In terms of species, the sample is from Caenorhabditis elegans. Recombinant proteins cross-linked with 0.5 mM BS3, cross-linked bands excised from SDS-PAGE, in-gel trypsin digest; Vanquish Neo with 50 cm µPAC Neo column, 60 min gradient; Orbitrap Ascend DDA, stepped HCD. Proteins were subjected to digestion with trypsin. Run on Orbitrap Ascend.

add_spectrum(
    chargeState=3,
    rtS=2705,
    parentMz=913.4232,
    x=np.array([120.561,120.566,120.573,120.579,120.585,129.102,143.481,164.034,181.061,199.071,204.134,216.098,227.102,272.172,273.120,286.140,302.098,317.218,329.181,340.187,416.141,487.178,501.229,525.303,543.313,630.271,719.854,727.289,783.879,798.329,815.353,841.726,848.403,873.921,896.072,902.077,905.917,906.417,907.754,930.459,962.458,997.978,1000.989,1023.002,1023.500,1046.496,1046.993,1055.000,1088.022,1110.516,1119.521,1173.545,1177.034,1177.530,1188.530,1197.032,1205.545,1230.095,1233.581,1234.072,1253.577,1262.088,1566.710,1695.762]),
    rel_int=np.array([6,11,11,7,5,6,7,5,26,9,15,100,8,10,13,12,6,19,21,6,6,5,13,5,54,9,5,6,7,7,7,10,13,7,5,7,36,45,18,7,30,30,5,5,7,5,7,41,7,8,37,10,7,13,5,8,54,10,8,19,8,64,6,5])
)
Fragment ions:
mz,ion
216.098,b2
1262.088,y21^2
543.313,y5
1205.545,y20^2
906.417,y15^2 13C
1055.000,y18^2
1119.521,y19^2
905.917,y15^2
962.458,y16^2
997.978,y17^2
329.181,b3
317.218,y3
907.754,prec-NH3^3
204.134,y2
848.403,y14^2
501.229,b4
286.140,int. LD[+57.0215]
1230.095,y21-CH4SO^2
1173.545,y20-CH4SO^2
841.726,y21^3
630.271,b5
199.071,b2-NH3
1197.032,y20-NH3^2
1253.577,y21-NH3^2
227.102,int. PE
1110.516,y19-H2O^2
1046.993,y18-NH3^2 13C
1023.500,y18-CH4SO^2 13C
815.353,b7
930.459,y16-CH4SO^2
798.329,b7-NH3
783.879,y13^2
873.921,y15-CH4SO^2
340.187,int. PEI
302.098,int. D[+57.0215]E
727.289,b6-NH3
129.102,y1-H2O
416.141,int. D[+57.0215]EN
525.303,y5-H2O
719.854,y12^2
1023.002,y18-CH4SO^2
487.178,int. D[+57.0215]ENA
1046.496,y18-NH3^2
Proposed peptides:
  SQLD[+57.0215]ENAIDEQESYRNM[+15.9949]VPEIGK 90%
Formula: C113H180N32O45S
Precursor error: -0.9 ppm
Protein match: Condensin complex subunit dpy-26 (dpy-26, G5EGE9)
Taxon: Caenorhabditis elegans
Neutral mass: 2737.248 Da
Order taken from the database: S1-Q2, E12-V18, P19-E20, G22-K23